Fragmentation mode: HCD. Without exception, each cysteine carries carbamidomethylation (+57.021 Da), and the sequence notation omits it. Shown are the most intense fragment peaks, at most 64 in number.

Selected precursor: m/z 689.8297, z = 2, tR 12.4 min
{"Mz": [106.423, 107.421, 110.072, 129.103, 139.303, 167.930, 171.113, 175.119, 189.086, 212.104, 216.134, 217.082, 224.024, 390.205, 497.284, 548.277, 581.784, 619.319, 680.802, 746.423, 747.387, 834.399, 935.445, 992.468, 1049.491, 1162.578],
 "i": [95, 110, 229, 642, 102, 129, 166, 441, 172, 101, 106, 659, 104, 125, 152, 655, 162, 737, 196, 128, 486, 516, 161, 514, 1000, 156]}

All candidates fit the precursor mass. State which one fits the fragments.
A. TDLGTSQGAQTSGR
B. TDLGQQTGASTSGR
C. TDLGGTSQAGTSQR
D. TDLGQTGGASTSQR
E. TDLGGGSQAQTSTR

(C)

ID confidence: confident
Fragment annotation: 171.113 -> internal LG, 175.119 -> y1, 189.086 -> a2, 217.082 -> b2, 390.205 -> y3, 548.277 -> y5, 581.784 -> y12 2+, 619.319 -> y6, 747.387 -> y7, 834.399 -> y8, 935.445 -> y9, 992.468 -> y10, 1049.491 -> y11, 1162.578 -> y12